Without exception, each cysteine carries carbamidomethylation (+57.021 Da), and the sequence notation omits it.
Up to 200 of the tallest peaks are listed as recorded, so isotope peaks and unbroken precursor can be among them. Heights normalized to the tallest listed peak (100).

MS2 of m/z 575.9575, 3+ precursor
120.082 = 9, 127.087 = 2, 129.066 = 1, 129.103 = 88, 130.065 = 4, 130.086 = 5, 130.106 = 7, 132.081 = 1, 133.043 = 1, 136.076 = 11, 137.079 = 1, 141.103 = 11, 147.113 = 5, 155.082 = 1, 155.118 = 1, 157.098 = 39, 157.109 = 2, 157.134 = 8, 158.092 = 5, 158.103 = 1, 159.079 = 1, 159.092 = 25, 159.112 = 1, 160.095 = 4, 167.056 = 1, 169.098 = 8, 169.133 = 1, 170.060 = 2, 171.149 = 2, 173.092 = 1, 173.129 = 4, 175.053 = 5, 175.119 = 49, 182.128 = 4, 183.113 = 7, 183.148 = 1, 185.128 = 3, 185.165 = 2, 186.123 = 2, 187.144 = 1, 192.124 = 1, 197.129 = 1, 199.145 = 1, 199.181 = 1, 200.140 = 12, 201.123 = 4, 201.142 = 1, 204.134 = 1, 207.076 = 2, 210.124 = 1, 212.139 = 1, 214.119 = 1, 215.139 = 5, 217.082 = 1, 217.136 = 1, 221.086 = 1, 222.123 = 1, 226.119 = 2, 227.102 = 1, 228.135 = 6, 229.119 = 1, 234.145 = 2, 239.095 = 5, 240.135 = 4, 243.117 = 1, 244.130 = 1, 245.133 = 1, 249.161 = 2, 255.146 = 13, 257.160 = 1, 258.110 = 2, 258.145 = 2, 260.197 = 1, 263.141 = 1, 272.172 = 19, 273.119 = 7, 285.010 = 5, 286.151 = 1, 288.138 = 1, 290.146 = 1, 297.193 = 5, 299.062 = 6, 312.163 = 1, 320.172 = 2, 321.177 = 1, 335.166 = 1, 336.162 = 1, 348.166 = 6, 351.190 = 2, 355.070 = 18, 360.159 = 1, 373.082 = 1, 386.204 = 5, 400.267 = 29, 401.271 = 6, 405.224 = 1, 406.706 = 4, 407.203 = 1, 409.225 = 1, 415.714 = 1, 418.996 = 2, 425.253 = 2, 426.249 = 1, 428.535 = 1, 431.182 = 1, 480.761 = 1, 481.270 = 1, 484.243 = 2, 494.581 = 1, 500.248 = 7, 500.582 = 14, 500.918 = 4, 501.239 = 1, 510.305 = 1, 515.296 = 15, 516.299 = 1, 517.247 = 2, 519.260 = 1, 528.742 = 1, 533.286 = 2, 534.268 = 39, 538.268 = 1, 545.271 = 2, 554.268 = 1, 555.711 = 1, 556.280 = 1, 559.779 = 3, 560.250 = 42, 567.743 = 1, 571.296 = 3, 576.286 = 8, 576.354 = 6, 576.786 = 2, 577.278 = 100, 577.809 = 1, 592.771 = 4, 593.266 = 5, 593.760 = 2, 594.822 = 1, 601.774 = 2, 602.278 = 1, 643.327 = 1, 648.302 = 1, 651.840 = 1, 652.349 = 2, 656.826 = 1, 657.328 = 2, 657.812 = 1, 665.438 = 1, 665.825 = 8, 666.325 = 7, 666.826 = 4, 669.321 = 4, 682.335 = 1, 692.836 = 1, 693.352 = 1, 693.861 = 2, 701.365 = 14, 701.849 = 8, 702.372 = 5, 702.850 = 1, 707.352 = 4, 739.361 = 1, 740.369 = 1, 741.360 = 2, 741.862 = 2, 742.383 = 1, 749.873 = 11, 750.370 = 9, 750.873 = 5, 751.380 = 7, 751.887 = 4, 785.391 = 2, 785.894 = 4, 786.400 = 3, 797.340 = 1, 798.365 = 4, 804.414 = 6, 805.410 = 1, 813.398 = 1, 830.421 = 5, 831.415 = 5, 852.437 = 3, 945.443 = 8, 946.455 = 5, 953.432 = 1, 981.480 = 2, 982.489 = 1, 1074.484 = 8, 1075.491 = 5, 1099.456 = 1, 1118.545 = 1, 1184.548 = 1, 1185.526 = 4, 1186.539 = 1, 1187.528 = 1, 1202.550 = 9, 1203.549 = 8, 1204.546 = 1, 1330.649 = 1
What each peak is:
a1	129.103
y1	175.119
b1	157.098
y3	400.267
imm(W)	159.092
y2	272.172
y4	515.296
y5	701.365
y2-NH3	255.146
a2	200.140
int. AP-CO	141.103
y12 2+	749.873
y9	1202.550
y12 2+ M+1	750.370
y8	1074.484
y9 M+1	1203.549
int. AP	169.098
y7	945.443
y10 2+	665.825
y12 3+	500.248
y10 2+ M+1	666.325
a1 M+1	130.106
y12 2+ M+3	751.380
b2	228.135
y3 M+1	401.271
y9-NH3 2+	593.266
a3	297.193
int. KQE	386.204
y5 M+1	702.372
y1-NH3	158.092
y8 M+1	1075.491
y6	830.421
y12 2+ M+2	750.873
y7 M+1	946.455
y10 2+ M+2	666.826
y9-H2O 2+	592.771
y9-NH3	1185.526
imm(W) M+1	160.095
int. PAKQED	669.321
int. APA	240.135
y6-H2O 2+	406.706
int. PAKQ	425.253
int. QE	258.110
y12-NH3 2+ M+1	741.862
y13 2+	785.391
y10-H2O 2+ M+1	657.328
y1-H2O	157.109
y5 2+	351.190
y9 2+	601.774
y12-NH3 2+	741.360
y4 M+1	516.299
y9 2+ M+1	602.278
y9-NH3 M+1	1186.539
y11-NH3 2+	692.836
y3-NH3 2+	192.124
y9 M+2	1204.546
b2-H2O	210.124
y10	1330.649
int. DK	244.130
y10-H2O 2+	656.826
y6 2+	415.714
y6-NH3	813.398
int. KQ	257.160
a2 M+1	201.142
y8-H2O 2+	528.742
y9-H2O	1184.548
Peptide: (+43.01)-LAPAKQEDEWDKPR
Match confidence: 0.99
PTMs: carbamylation on the N-terminus
Elemental formula: C75H116N22O25
Theoretical neutral mass: 1724.8482 Da
Mass error: +1.4 ppm
Matched intensity: 51%
Protein: Prolyl 4-hydroxylase subunit alpha-1 (P4HA1, P13674)
Residues: 323-336
Species: Homo sapiens

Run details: Biological source: Homo sapiens. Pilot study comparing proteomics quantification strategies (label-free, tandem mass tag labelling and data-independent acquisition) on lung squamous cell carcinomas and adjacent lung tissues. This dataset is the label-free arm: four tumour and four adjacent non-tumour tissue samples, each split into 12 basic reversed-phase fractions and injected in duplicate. Recorded for this sample: material: lung tissue; clinical group: lung squamous cell carcinoma tumor; method: label-free LC-MS/MS, Q Exactive, basic reversed-phase fractionation; fraction: bRPLC fraction 01. The method of fragmentation was HCD.